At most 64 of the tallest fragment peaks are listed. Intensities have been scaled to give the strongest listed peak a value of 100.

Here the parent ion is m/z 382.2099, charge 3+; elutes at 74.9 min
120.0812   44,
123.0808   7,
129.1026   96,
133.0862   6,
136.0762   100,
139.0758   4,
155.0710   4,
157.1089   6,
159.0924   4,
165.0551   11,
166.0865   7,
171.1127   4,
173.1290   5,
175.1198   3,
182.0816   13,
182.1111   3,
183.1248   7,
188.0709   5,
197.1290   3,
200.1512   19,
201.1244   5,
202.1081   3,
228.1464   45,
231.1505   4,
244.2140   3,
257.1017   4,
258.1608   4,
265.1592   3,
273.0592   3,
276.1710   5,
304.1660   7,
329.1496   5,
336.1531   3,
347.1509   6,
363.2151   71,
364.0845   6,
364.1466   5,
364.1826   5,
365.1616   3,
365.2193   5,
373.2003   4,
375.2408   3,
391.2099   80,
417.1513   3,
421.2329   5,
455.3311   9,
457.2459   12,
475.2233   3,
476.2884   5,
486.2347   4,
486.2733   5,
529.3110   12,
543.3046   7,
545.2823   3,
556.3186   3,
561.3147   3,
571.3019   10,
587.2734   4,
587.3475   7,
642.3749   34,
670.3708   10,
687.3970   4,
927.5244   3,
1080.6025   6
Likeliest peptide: RAYPTVKFY
How sure: confident
Modified residues: none; Theoretical neutral mass: 1143.6077 Da; Explained intensity: 56%; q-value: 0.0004; Order not fixed by the main ion series: R1-A2, P4-T5
Annotation:
  120.0812 imm F
  136.0762 imm Y
  173.1290 internal TV-CO
  182.0816 y(1)
  200.1512 a(2)
  201.1244 internal TV
  228.1464 b(2)
  276.1710 internal KF
  329.1496 y(2)
  363.2151 a(3)
  373.2003 b(3)-H2O
  375.2408 internal VKF
  391.2099 b(3)
  457.2459 y(3)
  476.2884 internal TVKF
  556.3186 y(4)
  571.3019 b(5)-H2O
  670.3708 b(6)-H2O

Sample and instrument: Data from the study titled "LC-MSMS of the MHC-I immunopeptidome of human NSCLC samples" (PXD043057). The analysed material came from Homo sapiens. Conditions of this sample: material: lung tumor tissue; clinical group: non-small cell lung carcinoma; extract: MHC class I immunoprecipitation (W6/32), eluted peptides. No protease was added before measurement. Run on orbitrap.